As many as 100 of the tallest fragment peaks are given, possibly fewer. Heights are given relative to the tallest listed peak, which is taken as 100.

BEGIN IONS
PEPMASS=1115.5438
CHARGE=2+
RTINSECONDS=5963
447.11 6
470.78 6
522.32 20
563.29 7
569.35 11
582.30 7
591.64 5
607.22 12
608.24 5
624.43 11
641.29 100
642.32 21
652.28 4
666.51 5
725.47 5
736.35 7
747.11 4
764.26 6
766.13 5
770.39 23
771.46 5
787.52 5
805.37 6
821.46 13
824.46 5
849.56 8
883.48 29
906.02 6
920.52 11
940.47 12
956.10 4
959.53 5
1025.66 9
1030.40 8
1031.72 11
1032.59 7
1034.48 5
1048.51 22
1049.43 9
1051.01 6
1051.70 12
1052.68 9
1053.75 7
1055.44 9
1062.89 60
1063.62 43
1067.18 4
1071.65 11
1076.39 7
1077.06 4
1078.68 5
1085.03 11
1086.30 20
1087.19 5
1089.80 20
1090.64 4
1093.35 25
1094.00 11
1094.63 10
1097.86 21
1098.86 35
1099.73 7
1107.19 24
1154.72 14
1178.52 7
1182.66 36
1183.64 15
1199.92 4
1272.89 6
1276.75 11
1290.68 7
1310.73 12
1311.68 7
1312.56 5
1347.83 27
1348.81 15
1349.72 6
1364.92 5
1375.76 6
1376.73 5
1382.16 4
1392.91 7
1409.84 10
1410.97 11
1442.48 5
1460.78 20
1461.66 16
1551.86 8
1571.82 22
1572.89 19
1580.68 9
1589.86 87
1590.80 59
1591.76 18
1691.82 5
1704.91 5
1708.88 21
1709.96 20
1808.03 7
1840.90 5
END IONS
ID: [+57.0215]-RPNTDELGLEQVGIEMTDR (about even)
Peak annotations: 522.32 is y4; 764.26 is y6; 821.46 is y7; 920.52 is y8; 1048.51 is y9; 1290.68 is y11; 1347.83 is y12; 1460.78 is y13; 1589.86 is y14; 1704.91 is y15; 641.29 is b5; 770.39 is b6; 883.48 is b7; 940.47 is b8; 1182.66 is b10; 1310.73 is b11; 1409.84 is b12; 1708.88 is b15; 1571.82 is y14-18; 624.43 is b5-17; 1691.82 is b15-17; 1551.86 is a14; 642.32 is b5 M+1; 771.46 is b6 M+1; 1049.43 is y9 M+1; 1183.64 is b10 M+1; 1311.68 is b11 M+1; 1348.81 is y12 M+1; 1410.97 is b12 M+1; 1461.66 is y13 M+1; 1572.89 is y14-18 M+1; 1590.80 is y14 M+1; 1709.96 is b15 M+1

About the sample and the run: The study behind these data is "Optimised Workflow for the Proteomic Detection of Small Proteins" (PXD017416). Material from Bacillus subtilis subsp. subtilis str. 168 was analysed. Experimental condition: strain: 168 trp+; material: cells; extract: trypsin digest; method: LTQ Orbitrap Elite, CID. Enzymatic digestion was performed using trypsin. The peptide ions were fragmented by CID. Fragment tolerance: 0.5 m/z.